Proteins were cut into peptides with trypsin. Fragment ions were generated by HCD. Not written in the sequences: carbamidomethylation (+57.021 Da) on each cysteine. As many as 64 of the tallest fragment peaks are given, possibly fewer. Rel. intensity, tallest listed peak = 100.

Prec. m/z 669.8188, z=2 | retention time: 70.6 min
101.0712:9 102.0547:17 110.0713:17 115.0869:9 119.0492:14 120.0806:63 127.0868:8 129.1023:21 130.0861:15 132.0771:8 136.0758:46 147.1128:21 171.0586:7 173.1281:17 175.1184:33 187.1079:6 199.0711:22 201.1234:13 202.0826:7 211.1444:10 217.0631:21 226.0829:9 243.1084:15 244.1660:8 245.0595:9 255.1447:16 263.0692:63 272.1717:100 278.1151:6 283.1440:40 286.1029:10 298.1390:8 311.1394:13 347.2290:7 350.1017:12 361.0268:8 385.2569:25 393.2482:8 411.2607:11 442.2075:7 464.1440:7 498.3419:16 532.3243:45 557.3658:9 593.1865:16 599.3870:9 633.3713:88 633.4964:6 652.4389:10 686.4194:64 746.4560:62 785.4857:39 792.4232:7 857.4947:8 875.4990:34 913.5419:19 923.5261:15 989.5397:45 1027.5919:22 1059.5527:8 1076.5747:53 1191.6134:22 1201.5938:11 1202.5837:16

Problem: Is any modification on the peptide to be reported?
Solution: Yes (oxidation on M1).

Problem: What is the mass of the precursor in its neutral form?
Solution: 1337.623 Da [(m/z − 1.00728) × 2].

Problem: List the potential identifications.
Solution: M[Oxidation]DSNELTFIPR [0.99]

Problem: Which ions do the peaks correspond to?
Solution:
m/z 102.0547: imm(E)
m/z 120.0806: imm(F)
m/z 175.1184: y1
m/z 199.0711: b2-64
m/z 202.0826: int. SN
m/z 211.1444: int. IP
m/z 245.0595: b2-18
m/z 255.1447: y2-17
m/z 263.0692: b2
m/z 272.1717: y2
m/z 286.1029: b3-64
m/z 350.1017: b3
m/z 385.2569: y3
m/z 464.1440: b4
m/z 532.3243: y4
m/z 593.1865: b5
m/z 633.3713: y5
m/z 746.4560: y6
m/z 857.4947: y7-18
m/z 875.4990: y7
m/z 989.5397: y8
m/z 1059.5527: y9-17
m/z 1076.5747: y9
Likely interfering peptide: FYNQVSTPLLR, charge 2, m/z 669.37; its peaks: b2 311.1394, y4 498.3419, y5 599.3870, y6 686.4194, y7 785.4857, y8 913.5419, y9 1027.5919